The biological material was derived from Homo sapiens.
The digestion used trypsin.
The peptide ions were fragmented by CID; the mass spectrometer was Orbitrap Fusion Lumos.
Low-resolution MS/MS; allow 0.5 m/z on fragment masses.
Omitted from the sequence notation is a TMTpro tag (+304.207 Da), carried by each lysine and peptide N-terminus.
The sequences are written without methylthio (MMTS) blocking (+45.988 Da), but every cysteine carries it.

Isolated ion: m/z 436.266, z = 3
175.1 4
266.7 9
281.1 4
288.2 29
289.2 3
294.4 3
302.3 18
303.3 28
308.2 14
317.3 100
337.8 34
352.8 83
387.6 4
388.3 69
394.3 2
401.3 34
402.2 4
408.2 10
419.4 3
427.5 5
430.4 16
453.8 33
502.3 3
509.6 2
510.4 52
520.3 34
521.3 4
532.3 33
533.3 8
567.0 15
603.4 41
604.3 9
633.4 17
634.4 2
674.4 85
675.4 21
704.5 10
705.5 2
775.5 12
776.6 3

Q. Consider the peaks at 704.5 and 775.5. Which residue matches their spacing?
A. The spacing of 71.0 matches alanine (A), whose residue mass is 71.0.

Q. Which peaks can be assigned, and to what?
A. 175.1 is y1 +R | 288.2 is y2 +I | 401.3 is y3 +L | 532.3 is y4 +M | 266.7 is y4^2 | 603.4 is y5 +A | 302.3 is y5^2 | 674.4 is y6 +A | 337.8 is y6^2 | 394.3 is y7^2 +L | 419.4 is b1 +N | 520.3 is b2 +T | 633.4 is b3 +L | 704.5 is b4 +A | 352.8 is b4^2 | 775.5 is b5 +A | 388.3 is b5^2 | 453.8 is b6^2 +M | 510.4 is b7^2 +L | 567.0 is b8^2 +I | 502.3 is b2-H2O | 430.4 is precursor-H2O^3 | 402.2 is y3+i | 521.3 is b2+i | 533.3 is y4+i | 604.3 is y5+i | 634.4 is b3+i | 675.4 is y6+i | 705.5 is b4+i | 776.6 is b5+i

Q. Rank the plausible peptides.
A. NTLAAMLIR
Reliability: 99%

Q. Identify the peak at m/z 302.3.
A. Peak at m/z 302.3, assigned y5^2: the last 5 residues (AMLIR), charge 2+.

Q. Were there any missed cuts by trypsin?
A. It has none.